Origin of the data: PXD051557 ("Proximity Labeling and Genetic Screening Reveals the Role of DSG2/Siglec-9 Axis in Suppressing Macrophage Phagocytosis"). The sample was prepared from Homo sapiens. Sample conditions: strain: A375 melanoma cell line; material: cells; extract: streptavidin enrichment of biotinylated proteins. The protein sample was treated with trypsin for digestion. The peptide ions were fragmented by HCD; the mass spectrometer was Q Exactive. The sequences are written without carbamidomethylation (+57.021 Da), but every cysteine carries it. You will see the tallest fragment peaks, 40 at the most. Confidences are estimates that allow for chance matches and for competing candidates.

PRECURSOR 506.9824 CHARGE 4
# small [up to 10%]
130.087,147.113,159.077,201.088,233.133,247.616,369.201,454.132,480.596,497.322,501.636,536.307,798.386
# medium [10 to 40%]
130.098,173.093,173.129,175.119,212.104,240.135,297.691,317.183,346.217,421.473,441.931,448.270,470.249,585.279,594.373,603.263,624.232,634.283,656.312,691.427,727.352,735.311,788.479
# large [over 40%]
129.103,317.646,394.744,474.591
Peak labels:
m/z 173.09: b(3)^2
m/z 175.12: y(1)
m/z 240.14: b(2)-H2O
m/z 317.18: a(3)
m/z 369.20: y(3)
m/z 470.25: y(4)
m/z 585.28: y(5)
m/z 603.26: b(5)
m/z 656.31: y(6)
m/z 727.35: y(7)
m/z 798.39: y(8)
Proposed peptide: KESEEPNQGNNAAADTGHR - secure, 99%
Chemical formula: C79H125N29O34
Calculated mass: 2023.8944 Da
Precursor mass error: +3.0 ppm
Intensity explained: 24%
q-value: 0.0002
Source protein: Nuclear exosome regulator NRDE2 (NRDE2, Q9H7Z3)
Protein positions: 130-148